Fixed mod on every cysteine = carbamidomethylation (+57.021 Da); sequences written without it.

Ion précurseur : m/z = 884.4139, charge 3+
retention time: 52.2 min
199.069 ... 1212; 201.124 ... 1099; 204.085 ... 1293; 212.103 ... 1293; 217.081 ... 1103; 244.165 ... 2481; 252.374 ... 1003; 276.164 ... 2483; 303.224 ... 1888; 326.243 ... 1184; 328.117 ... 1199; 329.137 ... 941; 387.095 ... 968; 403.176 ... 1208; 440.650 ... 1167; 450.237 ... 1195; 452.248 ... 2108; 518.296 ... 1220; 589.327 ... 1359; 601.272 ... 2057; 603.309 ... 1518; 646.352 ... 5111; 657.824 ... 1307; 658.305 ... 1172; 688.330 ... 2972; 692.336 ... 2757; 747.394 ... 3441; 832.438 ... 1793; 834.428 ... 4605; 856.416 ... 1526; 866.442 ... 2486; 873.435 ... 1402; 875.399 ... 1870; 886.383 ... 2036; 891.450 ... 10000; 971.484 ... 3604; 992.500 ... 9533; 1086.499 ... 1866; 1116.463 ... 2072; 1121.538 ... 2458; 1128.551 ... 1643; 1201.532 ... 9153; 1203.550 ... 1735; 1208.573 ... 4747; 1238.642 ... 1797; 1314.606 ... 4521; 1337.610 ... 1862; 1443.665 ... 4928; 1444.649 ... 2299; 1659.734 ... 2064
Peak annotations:
mz,ion
199.069,internal SE-H2O
201.124,internal IS
217.081,internal SE
276.164,y2
403.176,b4
518.296,y4
589.327,y5
601.272,b11^2
646.352,y6
657.824,b12^2
688.330,b6
747.394,y7
834.428,y8
873.435,y9-H2O
891.450,y9
971.484,b9
992.500,y10
1086.499,b10
1121.538,y11
1201.532,b11
1208.573,y12
1314.606,b12
1337.610,y13
1443.665,b13
1659.734,b15
Suggested sequence: SDISERPSVDDIESETGSTGALETR - 0.98
PTMs: none | Chemical formula: C106H175N31O48 | Calculated monoisotopic mass: 2650.2206 Da | Precursor mass error: -0.3 ppm | Protein match: Phospholipid transfer protein C2CD2L (C2CD2L, O14523) | Residues: 606-630 | Residues the ladder does not order: S1-S4, E5-R6, P7-V9, L22-E23, T24-R25

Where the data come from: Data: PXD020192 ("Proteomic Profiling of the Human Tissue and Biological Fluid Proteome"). Sample origin: Homo sapiens. The sample: material: frontal cortex; clinical group: normal. Digestion: trypsin. Measured on Q Exactive HF (HCD).